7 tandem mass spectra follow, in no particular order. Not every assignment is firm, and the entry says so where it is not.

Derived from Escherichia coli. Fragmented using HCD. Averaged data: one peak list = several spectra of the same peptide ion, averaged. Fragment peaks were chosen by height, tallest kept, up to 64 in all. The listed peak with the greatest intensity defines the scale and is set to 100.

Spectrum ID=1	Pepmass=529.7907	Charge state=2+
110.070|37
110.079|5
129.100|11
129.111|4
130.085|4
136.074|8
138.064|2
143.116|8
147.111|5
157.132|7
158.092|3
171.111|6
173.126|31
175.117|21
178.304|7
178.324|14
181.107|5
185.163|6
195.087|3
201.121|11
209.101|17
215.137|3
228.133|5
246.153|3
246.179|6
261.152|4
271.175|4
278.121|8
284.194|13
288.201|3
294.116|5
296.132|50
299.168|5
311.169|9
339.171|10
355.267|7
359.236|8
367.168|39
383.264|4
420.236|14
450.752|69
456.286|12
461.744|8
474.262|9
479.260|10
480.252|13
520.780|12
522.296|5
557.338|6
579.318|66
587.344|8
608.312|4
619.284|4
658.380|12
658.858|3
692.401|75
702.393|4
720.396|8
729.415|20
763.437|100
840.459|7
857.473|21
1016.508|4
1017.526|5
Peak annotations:
* 175.117 = y1
* 288.201 = y2
* 522.296 = y4
* 579.318 = y5
* 692.401 = y6
* 763.437 = y7
* 450.752 = y8++
* 479.260 = y9++
* 296.132 = b3
* 367.168 = b4
* 480.252 = b5
* 608.312 = b7
* 158.092 = y1-NH3
* 271.175 = y2-NH3
* 278.121 = b3-H2O
* 339.171 = a4
* 520.780 = precursor-H2O++
* 143.116 = internal IG-CO
* 171.111 = internal IG
* 181.107 = internal HA-CO
* 195.087 = internal GH
* 209.101 = internal HA
* 110.070 = Imm-H
* 129.111 = Imm-R
* 136.074 = Imm-Y
Peptide: TGHAIGAYIR (99%)
Modifications: none; Formula: C47H75N15O13; Intensity explained: 64%; Taxon: Escherichia coli; Residues whose order the peaks leave open: none

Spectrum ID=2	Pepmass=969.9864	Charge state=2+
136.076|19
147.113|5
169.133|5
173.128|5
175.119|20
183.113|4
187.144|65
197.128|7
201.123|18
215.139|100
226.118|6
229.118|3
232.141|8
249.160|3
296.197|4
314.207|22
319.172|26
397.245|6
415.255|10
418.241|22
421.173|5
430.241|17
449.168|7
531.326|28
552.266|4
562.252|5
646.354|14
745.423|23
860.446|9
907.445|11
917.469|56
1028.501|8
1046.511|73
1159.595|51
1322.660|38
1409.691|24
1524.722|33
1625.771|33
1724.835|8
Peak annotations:
* 175.119 = y1
* 232.141 = y2
* 319.172 = y3
* 418.241 = y4
* 531.326 = y5
* 646.354 = y6
* 745.423 = y7
* 860.446 = y8
* 917.469 = y9
* 1046.511 = y10
* 1159.595 = y11
* 1322.660 = y12
* 1409.691 = y13
* 1524.722 = y14
* 1625.771 = y15
* 1724.835 = y16
* 215.139 = b2
* 314.207 = b3
* 415.255 = b4
* 1028.501 = y10-H2O
* 197.128 = b2-H2O
* 296.197 = b3-H2O
* 397.245 = b4-H2O
* 187.144 = a2
* 173.128 = internal VT-CO
* 183.113 = internal VT-H2O
* 201.123 = internal VT
* 229.118 = internal DI
* 136.076 = Imm-Y
Peptide: TLVTN[+0.9840]SYIEGDVDIVSGR (99%)
Modifications: deamidation on N5; Formula: C83H135N21O32; Intensity explained: 91%; Taxon: Escherichia coli; Residues whose order the peaks leave open: T1-L2

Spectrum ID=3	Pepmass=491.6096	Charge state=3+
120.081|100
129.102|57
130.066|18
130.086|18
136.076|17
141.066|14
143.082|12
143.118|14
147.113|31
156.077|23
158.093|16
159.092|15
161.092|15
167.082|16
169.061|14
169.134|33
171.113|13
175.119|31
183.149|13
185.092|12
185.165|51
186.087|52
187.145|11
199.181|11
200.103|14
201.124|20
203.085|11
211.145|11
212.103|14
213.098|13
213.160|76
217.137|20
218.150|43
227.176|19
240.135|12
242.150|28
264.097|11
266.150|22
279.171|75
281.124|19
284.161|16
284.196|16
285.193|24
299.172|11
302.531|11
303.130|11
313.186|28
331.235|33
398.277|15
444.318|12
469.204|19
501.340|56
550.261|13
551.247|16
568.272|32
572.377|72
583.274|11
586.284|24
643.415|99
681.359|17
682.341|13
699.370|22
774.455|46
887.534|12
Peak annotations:
* 147.113 = y1
* 218.150 = y2
* 331.235 = y3
* 444.318 = y4
* 501.340 = y5
* 572.377 = y6
* 643.415 = y7
* 774.455 = y8
* 887.534 = y9
* 303.130 = b3
* 586.284 = b6
* 699.370 = b7
* 129.102 = y1-H2O
* 130.086 = y1-NH3
* 201.124 = y2-NH3
* 469.204 = b5-H2O
* 568.272 = b6-H2O
* 681.359 = b7-H2O
* 682.341 = b7-NH3
* 161.092 = a2
* 200.103 = internal AAG
* 242.150 = internal AGL
* 266.150 = internal PSV-H2O
* 284.161 = internal PSV
* 284.196 = internal GLL
* 313.186 = internal AAGL
Peptide: TSNPSVLMAAGLLAK (99%)
Modifications: none; Formula: C64H113N17O20S; Intensity explained: 47%; Taxon: Escherichia coli; Residues whose order the peaks leave open: T1-N3, P4-V6

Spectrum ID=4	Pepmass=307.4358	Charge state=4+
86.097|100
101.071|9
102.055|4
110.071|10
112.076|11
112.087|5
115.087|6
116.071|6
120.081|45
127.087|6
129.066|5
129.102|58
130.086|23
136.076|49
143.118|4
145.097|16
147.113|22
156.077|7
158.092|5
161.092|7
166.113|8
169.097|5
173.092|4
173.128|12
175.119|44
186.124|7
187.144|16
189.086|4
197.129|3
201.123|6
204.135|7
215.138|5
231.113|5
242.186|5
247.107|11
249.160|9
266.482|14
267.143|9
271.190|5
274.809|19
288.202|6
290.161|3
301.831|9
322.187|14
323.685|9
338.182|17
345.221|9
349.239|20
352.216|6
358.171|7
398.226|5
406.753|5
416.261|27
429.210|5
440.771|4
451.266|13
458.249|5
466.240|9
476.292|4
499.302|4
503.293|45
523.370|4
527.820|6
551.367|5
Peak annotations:
* 147.113 = y1
* 349.239 = y6++
* 406.753 = y7++
* 527.820 = y10++
* 352.216 = y10+++
* 173.092 = b2
* 129.102 = y1-H2O
* 130.086 = y1-NH3
* 242.186 = y2-H2O
* 145.097 = a2
* 358.171 = internal GGKD
* 86.097 = Imm-L/I
* 112.087 = Imm-R-NH3
Peptide: TAGGKDLRPALK (99%)
Modifications: none; Formula: C53H95N17O16; Intensity explained: 33%; Taxon: Escherichia coli; Residues whose order the peaks leave open: T1-A2, G3-K5, L7-L11

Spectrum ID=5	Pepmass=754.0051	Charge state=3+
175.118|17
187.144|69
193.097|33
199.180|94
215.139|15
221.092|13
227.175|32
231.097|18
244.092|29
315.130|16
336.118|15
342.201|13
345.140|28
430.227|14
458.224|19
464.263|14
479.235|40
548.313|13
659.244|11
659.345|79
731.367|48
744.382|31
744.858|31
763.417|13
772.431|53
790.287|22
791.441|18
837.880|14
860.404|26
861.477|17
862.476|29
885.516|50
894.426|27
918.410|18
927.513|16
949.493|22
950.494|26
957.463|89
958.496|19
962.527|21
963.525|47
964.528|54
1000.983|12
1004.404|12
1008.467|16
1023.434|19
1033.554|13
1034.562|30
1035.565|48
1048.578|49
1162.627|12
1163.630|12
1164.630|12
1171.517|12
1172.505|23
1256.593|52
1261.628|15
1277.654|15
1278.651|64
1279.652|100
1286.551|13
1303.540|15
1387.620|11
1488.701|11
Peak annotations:
* 175.118 = y1
* 731.367 = y7
* 860.404 = y8
* 957.463 = y9
* 479.235 = y9++
* 1256.593 = y12
* 1387.620 = y13
* 1023.434 = y18++
* 215.139 = b2
* 458.224 = b4
* 1004.404 = b8
* 1172.505 = b10
* 1303.540 = b11
* 187.144 = a2
* 430.227 = a4
Peptide: TLNEN[+0.9840]YHMPAMPEGAEEGIR (65%); alternatively TLN[+0.9840]ENYHMPAMPEGAEEGIR (25%)
Taxon: Escherichia coli

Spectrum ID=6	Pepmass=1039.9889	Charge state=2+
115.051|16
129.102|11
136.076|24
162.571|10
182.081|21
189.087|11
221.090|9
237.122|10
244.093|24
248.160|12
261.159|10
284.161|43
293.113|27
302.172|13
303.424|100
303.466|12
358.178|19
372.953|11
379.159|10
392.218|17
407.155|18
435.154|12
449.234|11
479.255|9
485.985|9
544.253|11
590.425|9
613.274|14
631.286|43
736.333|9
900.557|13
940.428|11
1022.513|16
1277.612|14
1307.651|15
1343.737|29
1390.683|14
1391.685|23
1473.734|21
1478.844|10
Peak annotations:
* 182.081 = y1
* 189.087 = b2
* 302.172 = b3
* 449.234 = b4
* 940.428 = b9
* 1277.612 = b12
* 1390.683 = b13
* 293.113 = y2-H2O
* 407.155 = y4-H2O
* 284.161 = b3-H2O
* 1473.734 = b14-H2O
* 244.093 = internal GGE
* 379.159 = internal TYGG
* 136.076 = Imm-Y
* 1391.685 = b13 13C
Peptide: STLFADSFASHLLTYGGEY (90%)
Modifications: none; Formula: C96H135N21O31; Intensity explained: 39%; Residues whose order the peaks leave open: S1-T2, A5-A9, S10-L12, T14-E18

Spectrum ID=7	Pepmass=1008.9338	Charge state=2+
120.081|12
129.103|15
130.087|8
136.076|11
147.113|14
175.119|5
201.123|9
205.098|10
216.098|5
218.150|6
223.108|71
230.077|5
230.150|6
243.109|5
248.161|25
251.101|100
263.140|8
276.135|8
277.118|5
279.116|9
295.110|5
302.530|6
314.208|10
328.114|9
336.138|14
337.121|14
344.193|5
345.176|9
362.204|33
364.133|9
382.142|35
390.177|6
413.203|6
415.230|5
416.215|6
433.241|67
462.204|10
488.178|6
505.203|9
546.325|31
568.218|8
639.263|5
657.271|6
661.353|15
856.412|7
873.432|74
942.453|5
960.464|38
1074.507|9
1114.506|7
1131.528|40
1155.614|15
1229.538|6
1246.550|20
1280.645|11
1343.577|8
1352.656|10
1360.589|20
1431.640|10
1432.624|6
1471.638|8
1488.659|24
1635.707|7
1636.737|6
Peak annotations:
* 147.113 = y1
* 248.161 = y2
* 362.204 = y3
* 433.241 = y4
* 546.325 = y5
* 661.353 = y6
* 873.432 = y8
* 960.464 = y9
* 1074.507 = y10
* 1131.528 = y11
* 1246.550 = y12
* 1360.589 = y13
* 1431.640 = y14
* 1488.659 = y15
* 251.101 = b2
* 382.142 = b3
* 657.271 = b6
* 129.103 = y1-H2O
* 130.087 = y1-NH3
* 230.150 = y2-H2O
* 344.193 = y3-H2O
* 345.176 = y3-NH3
* 415.230 = y4-H2O
* 416.215 = y4-NH3
* 856.412 = y8-NH3
* 942.453 = y9-H2O
* 1114.506 = y11-NH3
* 1229.538 = y12-NH3
* 1343.577 = y13-NH3
* 1471.638 = y15-NH3
* 364.133 = b3-H2O
* 568.218 = b5-H2O
* 639.263 = b6-H2O
* 223.108 = a2
* 205.098 = internal FG
* 216.098 = internal NT
* 230.077 = internal ND
* 243.109 = internal GAN
* 276.135 = internal FGA
* 279.116 = internal MF
* 295.110 = internal YM
* 328.114 = internal PDD
* 336.138 = internal MFG
* 390.177 = internal FGAN
* 120.081 = Imm-F
* 136.076 = Imm-Y
* 1432.624 = y14 13C
Peptide: SYMFGANDGNSPDDIANTK (99%)
Modifications: none; Formula: C84H125N23O33S; Intensity explained: 86%; Taxon: Escherichia coli; Residues whose order the peaks leave open: S1-Y2, P12-D13